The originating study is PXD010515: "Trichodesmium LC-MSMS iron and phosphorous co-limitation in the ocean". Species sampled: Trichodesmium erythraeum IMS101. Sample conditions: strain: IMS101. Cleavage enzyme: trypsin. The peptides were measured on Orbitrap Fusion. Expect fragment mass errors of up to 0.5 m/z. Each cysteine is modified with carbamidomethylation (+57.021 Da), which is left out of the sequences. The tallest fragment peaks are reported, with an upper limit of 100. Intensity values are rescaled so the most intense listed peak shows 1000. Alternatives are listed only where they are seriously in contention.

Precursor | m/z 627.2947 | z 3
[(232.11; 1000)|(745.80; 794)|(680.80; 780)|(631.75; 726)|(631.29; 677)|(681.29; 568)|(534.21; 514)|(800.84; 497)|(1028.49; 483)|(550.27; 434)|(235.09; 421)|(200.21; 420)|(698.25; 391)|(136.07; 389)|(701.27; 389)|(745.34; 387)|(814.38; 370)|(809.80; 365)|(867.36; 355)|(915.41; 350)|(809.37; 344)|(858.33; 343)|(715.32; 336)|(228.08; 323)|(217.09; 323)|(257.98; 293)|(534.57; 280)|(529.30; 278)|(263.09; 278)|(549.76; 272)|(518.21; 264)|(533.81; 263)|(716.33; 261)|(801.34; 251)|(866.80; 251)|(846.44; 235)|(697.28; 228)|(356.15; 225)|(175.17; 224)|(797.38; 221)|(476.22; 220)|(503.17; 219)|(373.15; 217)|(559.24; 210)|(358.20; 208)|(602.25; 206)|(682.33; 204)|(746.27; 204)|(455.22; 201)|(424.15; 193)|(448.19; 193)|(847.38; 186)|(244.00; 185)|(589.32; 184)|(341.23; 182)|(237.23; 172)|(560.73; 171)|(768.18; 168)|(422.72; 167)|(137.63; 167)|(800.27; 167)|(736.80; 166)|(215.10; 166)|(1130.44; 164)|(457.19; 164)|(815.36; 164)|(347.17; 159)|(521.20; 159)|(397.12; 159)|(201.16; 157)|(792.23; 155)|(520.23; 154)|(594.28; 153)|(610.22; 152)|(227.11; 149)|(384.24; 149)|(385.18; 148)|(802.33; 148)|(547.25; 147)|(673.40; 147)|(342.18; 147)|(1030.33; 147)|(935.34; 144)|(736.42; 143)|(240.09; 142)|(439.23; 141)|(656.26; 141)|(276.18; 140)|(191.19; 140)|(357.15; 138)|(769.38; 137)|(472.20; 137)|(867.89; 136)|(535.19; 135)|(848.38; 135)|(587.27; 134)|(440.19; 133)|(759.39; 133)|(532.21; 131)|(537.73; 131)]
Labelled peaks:
- 136.07: imm. Y
- 175.17: y1
- 215.10: y2-NH3
- 232.11: y2
- 235.09: a2
- 263.09: b2
- 347.17: y3
- 373.15: b3-H2O
- 476.22: y8(2+)
- 503.17: y4
- 520.23: b4
- 534.21: b8(2+)
- 549.76: y9(2+)
- 602.25: b5-NH3
- 631.29: y10(2+)
- 680.80: y11(2+)
- 697.28: y6-H2O
- 715.32: y6
- 745.80: y12(2+)
- 809.80: y13(2+)
- 814.38: y7
- 815.36: y7+i
- 867.36: y14(2+)
Likeliest peptide: FDQEVYFHVPDRDGR, 99%
Modified residues: none
Elemental formula: C84H118N24O26
Monoisotopic mass: 1878.8649 Da
Precursor error: -1.4 ppm
Matched intensity: 33%
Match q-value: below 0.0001
Protein: Vesicle-fusing ATPase (Tery_2337, Q112L7)
Neutral mass: 1878.862 Da
Stretches of unproven order: P10-D11